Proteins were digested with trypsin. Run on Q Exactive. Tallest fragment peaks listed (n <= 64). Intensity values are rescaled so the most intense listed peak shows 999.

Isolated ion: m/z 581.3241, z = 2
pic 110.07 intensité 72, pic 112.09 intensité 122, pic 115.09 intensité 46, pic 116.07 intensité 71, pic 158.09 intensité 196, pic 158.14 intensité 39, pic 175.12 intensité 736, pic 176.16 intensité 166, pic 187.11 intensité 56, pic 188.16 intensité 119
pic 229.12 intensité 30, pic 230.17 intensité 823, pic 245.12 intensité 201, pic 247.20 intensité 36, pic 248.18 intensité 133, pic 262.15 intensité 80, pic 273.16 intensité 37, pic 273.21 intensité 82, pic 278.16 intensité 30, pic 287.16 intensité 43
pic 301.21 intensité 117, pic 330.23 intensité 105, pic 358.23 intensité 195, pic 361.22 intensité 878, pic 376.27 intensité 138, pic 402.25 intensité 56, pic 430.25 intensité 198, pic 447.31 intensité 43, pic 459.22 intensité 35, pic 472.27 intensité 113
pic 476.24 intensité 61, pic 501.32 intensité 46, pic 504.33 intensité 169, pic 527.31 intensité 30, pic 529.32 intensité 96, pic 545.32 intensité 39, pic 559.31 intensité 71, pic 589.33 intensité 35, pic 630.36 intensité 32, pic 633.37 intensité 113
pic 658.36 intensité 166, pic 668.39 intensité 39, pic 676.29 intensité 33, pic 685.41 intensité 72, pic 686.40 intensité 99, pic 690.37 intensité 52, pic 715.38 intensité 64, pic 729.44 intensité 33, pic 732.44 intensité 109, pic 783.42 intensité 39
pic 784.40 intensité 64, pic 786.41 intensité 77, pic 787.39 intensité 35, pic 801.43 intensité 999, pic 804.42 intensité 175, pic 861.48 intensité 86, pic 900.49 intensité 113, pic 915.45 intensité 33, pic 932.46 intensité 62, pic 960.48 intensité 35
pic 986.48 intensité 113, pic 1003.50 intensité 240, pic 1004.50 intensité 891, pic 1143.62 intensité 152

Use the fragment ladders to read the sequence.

Since the precursor at m/z 581.3241 has charge 2+, its neutral mass is 1160.634 Da.

Beginning at water plus a proton (19.018), read the y ions from the C-terminus:
y1 175.12: +156.10 = R
y2 262.15: +87.03 = S
y3 361.22: +99.07 = V
y4 476.24: +115.02 = D
y5 589.33: +113.09 = L/I
y6 690.37: +101.04 = T
y7 804.42: +114.05 = N
From the last y ion to the intact peptide (MH+): 357.22 = Q with the terminal +229.16

In the b series, reading runs from the N-terminus and begins at a proton (1.007):
b1 358.23: +357.22 = Q with the terminal +229.16
b2 472.27: +114.04 = N
b4 686.40: +214.13 = perhaps L/I + T (order unknown)
b5 801.43: +115.03 = D
b6 900.49: +99.06 = V
Last b -> MH+ - H2O (whole peptide): 243.14 = perhaps R + S (order unknown)

Matched peptide: (+229.16)-QNTLDVSR. Calculated mass: 1160.635 Da. These steps cannot tell L from I.

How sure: confident, 99%
Marked peaks: R-17 immonium (112.09) | y1-17 (158.09) | y1 (175.12) | int VS (187.11) | int LD (229.12) | tag ion (230.17) | y2-17 (245.12) | y2 (262.15) | a1 (330.23) | b1 (358.23) | y3 (361.22) | y4-17 (459.22) | b2 (472.27) | y4 (476.24) | a3 (545.32) | y5 (589.33) | b4-18 (668.39) | b4 (686.40) | y6 (690.37) | b5-18 (783.42) | b5-17 (784.40) | y7-18 (786.41) | y7-17 (787.39) | b5 (801.43) | y7 (804.42) | b6 (900.49)